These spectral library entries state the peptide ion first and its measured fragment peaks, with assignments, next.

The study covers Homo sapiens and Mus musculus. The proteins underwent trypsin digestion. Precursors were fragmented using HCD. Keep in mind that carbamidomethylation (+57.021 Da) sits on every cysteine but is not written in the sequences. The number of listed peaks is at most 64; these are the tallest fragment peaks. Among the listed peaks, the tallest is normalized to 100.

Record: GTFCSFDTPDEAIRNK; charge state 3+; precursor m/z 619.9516
- 120.081;33.5 <imm(F)>
- 129.102;100.0 <y1-H2O>
- 131.081;5.2 <y2^2>
- 133.043;12.9 <imm(C(cam))>
- 145.061;7.8
- 157.097;28.2
- 159.077;4.3 <b2>
- 165.102;5.9
- 175.119;5.5
- 187.108;4.2
- 200.139;5.1
- 207.114;3.6
- 232.093;4.2
- 237.122;5.8
- 244.130;3.7 <y2-NH3>
- 248.069;9.7
- 275.080;7.1
- 288.134;5.1 <b3-H2O>
- 401.285;5.5
- 428.567;5.5
- 443.274;14.4
- 462.903;6.0
- 471.754;8.0 <y8^2>
- 489.142;4.1
- 495.923;6.2
- 520.290;4.1
- 522.279;5.1 <y9^2>
- 528.948;9.7
- 567.288;9.8
- 567.624;11.7
- 604.982;6.5
- 633.338;13.1
- 642.344;8.6
- 653.325;5.0 <y11^2>
- 684.846;11.3
- 685.341;13.0
- 690.671;4.0
- 693.849;11.0
- 696.342;8.8
- 696.843;13.8 <y12^2>
- 725.357;4.7
- 725.686;8.6
- 730.430;4.7 <y6>
- 734.389;16.3
- 734.876;16.3
- 743.383;14.6
- 744.694;4.9
- 767.371;4.7
- 767.698;8.8
- 773.373;16.3
- 776.859;10.1 <y13^2>
- 783.910;12.2
- 784.411;13.8
- 792.920;11.1
- 832.920;5.9
- 841.426;28.7
- 850.427;31.0
- 897.967;6.2
- 906.969;7.5
- 942.500;23.7 <y8>
- 954.983;6.9
- 964.000;6.5
- 1043.545;6.5 <y9>
- 1158.596;5.4
Posterior probability: 99%